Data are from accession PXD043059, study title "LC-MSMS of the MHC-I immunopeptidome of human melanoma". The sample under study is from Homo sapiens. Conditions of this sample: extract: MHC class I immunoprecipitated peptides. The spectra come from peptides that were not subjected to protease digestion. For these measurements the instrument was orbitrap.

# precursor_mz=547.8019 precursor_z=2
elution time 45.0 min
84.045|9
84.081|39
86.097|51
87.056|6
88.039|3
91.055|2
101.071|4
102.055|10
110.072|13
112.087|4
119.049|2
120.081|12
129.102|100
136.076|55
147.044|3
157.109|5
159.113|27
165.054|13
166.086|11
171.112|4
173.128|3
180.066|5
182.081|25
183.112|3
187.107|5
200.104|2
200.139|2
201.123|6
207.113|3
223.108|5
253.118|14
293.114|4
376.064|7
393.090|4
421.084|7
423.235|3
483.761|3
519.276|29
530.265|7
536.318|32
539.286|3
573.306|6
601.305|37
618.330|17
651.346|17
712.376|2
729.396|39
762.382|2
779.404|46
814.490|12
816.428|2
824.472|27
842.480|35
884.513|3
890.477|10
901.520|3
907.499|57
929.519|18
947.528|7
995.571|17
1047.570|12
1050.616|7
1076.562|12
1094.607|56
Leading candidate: RQSGTAKISF
Probability: 99%
Modifications: none; Chemical formula: C47H79N15O15; Precursor error: +1.1 ppm; Explained intensity: 34%; Cleavages seen: 5 of 9; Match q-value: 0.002
Peak identities: 166.086 [y1]; 253.118 [y2]; 530.265 [b5]; 601.305 [b6]; 729.396 [b7]; 842.480 [b8]; 929.519 [b9]; 712.376 [b7-17]; 824.472 [b8-18]; 573.306 [a6]; 814.490 [a8]; 901.520 [a9]; 539.286 [precursor-17^2]; 84.045 [immonium Q-17]; 84.081 [immonium K-17]; 86.097 [immonium L/I]; 101.071 [immonium Q]; 112.087 [immonium R-17]; 120.081 [immonium F]
Probably mixed in: SVKQDIRTF [z=2] - 187.107 [b2]; 423.235 [y3]; 536.318 [y4]; 651.346 [y5]; 779.404 [y6]; 907.499 [y7]